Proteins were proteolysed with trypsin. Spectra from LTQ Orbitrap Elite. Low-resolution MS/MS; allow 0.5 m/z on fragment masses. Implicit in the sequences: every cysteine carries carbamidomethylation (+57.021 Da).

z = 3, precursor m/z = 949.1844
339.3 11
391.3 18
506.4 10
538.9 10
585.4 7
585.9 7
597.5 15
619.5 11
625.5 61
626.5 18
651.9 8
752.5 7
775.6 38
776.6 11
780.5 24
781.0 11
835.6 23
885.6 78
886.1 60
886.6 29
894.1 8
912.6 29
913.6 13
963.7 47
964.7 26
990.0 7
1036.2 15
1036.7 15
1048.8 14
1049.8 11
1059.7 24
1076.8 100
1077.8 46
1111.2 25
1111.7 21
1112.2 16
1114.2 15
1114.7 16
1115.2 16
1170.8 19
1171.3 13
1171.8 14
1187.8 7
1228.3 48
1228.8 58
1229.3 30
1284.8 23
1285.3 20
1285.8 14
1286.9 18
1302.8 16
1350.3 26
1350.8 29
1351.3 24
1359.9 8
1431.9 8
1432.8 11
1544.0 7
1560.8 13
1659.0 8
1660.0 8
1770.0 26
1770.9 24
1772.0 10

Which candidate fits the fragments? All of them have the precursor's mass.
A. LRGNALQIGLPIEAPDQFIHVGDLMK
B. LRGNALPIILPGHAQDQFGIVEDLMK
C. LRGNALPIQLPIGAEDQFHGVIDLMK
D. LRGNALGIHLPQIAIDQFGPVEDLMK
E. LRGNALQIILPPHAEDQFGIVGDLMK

Answer: C, LRGNALPIQLPIGAEDQFHGVIDLMK. In terms of matched b and y ions, the counts are 17 for A, 10 for B, 29 for C, 8 for D and 13 for E.

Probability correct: 0.99
Assigned peaks: 391.3 [y3] | 506.4 [y4] | 538.9 [b10++] | 597.5 [a6] | 619.5 [y5] | 625.5 [b6] | 626.5 [b6 iso1] | 651.9 [y11++] | 775.6 [y7] | 776.6 [y7 iso1] | 780.5 [y14++] | 835.6 [b8] | 885.6 [y16++] | 894.1 [b17++] | 912.6 [y8] | 913.6 [y8 iso1] | 963.7 [b9] | 964.7 [b9 iso1] | 1036.2 [b19++] | 1048.8 [a10] | 1059.7 [y9] | 1076.8 [b10] | 1077.8 [b10 iso1] | 1111.2 [y20++] | 1114.2 [b21++] | 1170.8 [b22++] | 1187.8 [y10] | 1228.3 [b23++] | 1284.8 [b24++ or y11-H2O] | 1286.9 [b12] | 1302.8 [y11] | 1350.3 [b25++] | 1431.9 [y12] | 1544.0 [b15] | 1659.0 [b16] | 1660.0 [b16 iso1] | 1770.0 [y16] | 1770.9 [y16 iso1]